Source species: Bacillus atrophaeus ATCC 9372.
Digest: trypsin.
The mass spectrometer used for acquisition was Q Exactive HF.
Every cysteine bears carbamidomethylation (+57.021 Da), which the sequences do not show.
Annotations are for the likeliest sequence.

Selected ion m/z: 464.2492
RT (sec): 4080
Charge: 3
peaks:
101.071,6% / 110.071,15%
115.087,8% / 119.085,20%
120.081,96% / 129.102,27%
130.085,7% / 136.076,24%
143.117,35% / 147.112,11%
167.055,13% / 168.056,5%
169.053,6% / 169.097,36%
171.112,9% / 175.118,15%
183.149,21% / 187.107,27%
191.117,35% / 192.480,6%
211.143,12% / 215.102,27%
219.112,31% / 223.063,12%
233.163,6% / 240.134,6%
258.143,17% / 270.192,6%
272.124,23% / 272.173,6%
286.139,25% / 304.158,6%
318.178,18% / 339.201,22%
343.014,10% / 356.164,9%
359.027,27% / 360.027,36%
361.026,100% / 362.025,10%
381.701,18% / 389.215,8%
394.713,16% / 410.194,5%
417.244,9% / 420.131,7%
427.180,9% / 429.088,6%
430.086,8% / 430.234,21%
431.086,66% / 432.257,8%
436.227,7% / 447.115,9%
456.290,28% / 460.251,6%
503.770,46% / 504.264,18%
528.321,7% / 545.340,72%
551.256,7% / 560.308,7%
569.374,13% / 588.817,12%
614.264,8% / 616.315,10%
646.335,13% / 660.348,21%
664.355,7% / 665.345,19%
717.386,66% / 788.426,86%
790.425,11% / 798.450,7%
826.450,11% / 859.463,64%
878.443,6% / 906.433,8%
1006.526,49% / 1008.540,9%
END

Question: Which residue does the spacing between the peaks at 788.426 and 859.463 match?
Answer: Observed 71.037, residue mass 71.037, matched to alanine (A).

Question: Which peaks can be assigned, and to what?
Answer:
m/z 147.112: y1
m/z 432.257: y3
m/z 545.340: y4
m/z 717.386: y6
m/z 788.426: y7
m/z 394.713: y7++
m/z 859.463: y8
m/z 430.234: y8++
m/z 1006.526: y9
m/z 503.770: y9++
m/z 560.308: y10++
m/z 588.817: y11++
m/z 646.335: y12++
m/z 215.102: b2
m/z 272.124: b3
m/z 129.102: y1-H2O
m/z 130.085: y1-NH3
m/z 258.143: y2-H2O
m/z 187.107: a2
m/z 143.117: internal GI-CO
m/z 171.112: internal GI
m/z 191.117: internal FA-CO
m/z 219.112: internal FA
m/z 270.192: internal IR
m/z 286.139: internal DGI
m/z 318.178: internal GIF
m/z 389.215: internal GIFA
m/z 120.081: imm F

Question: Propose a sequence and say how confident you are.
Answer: VDGIFAAGDIREK, secure, 99%

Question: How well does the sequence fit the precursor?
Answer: The m/z calculates to 464.2490, so the error is +0.4 ppm.

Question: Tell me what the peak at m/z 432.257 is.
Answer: The signal at m/z 432.257 is annotated y3: the last 3 residues (REK), charge 1+.

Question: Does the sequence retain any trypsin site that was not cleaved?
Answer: n = 1; after R11.